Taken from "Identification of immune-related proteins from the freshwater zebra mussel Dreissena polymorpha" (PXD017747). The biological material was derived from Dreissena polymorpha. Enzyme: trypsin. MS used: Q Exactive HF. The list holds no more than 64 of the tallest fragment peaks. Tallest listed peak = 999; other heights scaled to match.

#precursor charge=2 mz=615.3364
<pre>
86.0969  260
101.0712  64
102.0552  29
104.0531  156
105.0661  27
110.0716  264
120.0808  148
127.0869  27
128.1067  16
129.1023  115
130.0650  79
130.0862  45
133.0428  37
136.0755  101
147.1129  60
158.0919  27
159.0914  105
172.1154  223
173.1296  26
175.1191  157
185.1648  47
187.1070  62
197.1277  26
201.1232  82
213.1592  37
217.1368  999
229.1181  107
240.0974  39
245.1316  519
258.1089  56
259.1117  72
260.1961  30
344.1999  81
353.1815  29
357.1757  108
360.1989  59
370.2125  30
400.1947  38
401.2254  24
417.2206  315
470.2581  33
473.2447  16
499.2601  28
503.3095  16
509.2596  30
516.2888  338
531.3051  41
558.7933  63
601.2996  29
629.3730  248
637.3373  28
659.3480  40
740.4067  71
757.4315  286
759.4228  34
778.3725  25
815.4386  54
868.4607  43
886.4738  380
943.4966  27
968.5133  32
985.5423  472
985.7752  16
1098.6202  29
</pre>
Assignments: imm. L/I = 86.0969, imm. Q = 101.0712, imm. E = 102.0552, imm. M = 104.0531, y1-NH3 = 158.0919, y1 = 175.1191, int(IV-CO) = 185.1648, int(VE-CO) = 201.1232, int(IV) = 213.1592, a2 = 217.1368, int(VE) = 229.1181, int(EQ-H2O) = 240.0974, b2 = 245.1316, int(EQ) = 258.1089, b3 = 344.1999, int(VEQ) = 357.1757, y3 = 360.1989, y4-NH3 = 400.1947, y4 = 417.2206, int(IVEQ) = 470.2581, b4 = 473.2447, y5-NH3 = 499.2601, y5 = 516.2888, b5 = 601.2996, y6 = 629.3730, y7-NH3 = 740.4067, y7 = 757.4315, y8-H2O = 868.4607, y8 = 886.4738, y9-NH3 = 968.5133, y9 = 985.5423, y10 = 1098.6202
Proposed peptide: MIVEQIVGGQR [0.99]
Formula: C52H92N16O16S | Theoretical neutral mass: 1228.6598 Da | Precursor error: -1.3 ppm | Intensity explained: 73% | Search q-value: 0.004 | Observed mass: 1228.658 Da | Order taken from the database: G9-Q10